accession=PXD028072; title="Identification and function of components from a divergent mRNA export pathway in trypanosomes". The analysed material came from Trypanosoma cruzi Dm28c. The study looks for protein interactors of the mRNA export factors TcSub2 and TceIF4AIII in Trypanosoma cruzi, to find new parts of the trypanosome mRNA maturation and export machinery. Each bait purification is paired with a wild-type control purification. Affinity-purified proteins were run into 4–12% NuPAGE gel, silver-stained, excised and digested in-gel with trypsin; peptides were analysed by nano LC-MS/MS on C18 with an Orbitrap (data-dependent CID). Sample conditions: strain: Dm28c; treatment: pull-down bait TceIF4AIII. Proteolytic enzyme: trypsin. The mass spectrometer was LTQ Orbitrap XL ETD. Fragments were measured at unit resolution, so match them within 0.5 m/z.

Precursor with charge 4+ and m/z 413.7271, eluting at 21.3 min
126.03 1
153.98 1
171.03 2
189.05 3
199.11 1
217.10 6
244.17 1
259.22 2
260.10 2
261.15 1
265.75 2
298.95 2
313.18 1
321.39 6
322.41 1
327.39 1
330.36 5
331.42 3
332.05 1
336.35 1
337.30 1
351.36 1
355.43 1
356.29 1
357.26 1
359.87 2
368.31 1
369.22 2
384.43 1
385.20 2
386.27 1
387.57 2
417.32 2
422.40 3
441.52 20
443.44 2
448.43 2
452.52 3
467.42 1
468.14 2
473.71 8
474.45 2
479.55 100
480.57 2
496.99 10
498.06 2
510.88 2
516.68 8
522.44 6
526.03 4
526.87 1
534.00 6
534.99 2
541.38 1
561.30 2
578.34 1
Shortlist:
1) SENGGSKPSIARPVPR (very high)
Modifications: none | Molecular formula: C69H118N24O23 | Theoretical neutral mass: 1650.8802 Da | Precursor error: -0.5 ppm | Cleavages seen: 3 of 15 | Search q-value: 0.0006 | Source protein: Uncharacterized protein (TCDM_04668, V5BG30) | Neutral mass: 1650.879 Da | Order not shown by the fragments: S1-E2, G4-K7, P8-R16
Assigned peaks: b10²⁺ or y14³⁺ 479.55, y13³⁺ 441.52, y9²⁺ 496.99, y15-H2O³⁺ or y15-NH3³⁺ 516.68, b2 217.10, a2 189.05